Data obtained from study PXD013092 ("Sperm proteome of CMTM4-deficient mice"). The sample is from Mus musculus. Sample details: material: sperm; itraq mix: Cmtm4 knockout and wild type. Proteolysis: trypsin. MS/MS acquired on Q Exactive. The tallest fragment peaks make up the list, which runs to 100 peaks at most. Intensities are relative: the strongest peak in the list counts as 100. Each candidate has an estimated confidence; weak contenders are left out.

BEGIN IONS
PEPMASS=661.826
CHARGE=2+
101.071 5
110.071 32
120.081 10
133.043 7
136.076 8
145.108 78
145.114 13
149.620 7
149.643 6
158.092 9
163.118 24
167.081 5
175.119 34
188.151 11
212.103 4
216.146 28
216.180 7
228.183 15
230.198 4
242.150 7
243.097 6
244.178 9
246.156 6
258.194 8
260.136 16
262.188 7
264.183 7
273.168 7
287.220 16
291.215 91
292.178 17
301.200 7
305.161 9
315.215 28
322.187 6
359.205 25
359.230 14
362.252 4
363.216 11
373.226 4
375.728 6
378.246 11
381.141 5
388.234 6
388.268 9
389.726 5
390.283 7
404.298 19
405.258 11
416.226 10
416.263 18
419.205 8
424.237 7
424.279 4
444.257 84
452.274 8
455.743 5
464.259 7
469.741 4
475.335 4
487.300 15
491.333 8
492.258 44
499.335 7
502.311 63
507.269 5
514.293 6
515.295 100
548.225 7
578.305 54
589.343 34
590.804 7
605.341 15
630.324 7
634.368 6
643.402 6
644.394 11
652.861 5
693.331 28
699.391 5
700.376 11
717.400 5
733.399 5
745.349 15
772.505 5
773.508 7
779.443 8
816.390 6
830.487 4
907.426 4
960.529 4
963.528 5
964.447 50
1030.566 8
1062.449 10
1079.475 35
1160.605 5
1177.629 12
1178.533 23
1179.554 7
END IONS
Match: [+144.1021]-VN[+0.9840]GVDDAANFR
ID confidence: 99%
Next best: none
Elemental formula: C53[13C]3H87N16[15N]O20 | Monoisotopic mass: 1321.6384 Da | Intensity explained: 36% | Bond coverage: 9 of 10 | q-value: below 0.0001 | From protein: Unconventional myosin-Ib (Myo1b, P46735) | Neutral mass: 1321.637 Da | Residues the ladder does not order: A8-N9
Interpreted peaks: 175.119: y1; 322.187: y2; 507.269: y4; 578.305: y5; 693.331: y6; 907.426: y8; 964.447: y9; 1079.475: y10; 244.178: b1; 359.205: b2; 416.226: b3; 515.295: b4; 630.324: b5; 745.349: b6; 816.390: b7; 158.092: y1-NH3; 305.161: y2-NH3; 419.205: y3-NH3; 1062.449: y10-NH3; 216.180: a1; 388.234: a3; 487.300: a4; 120.081: imm F; 145.108: cleaved tag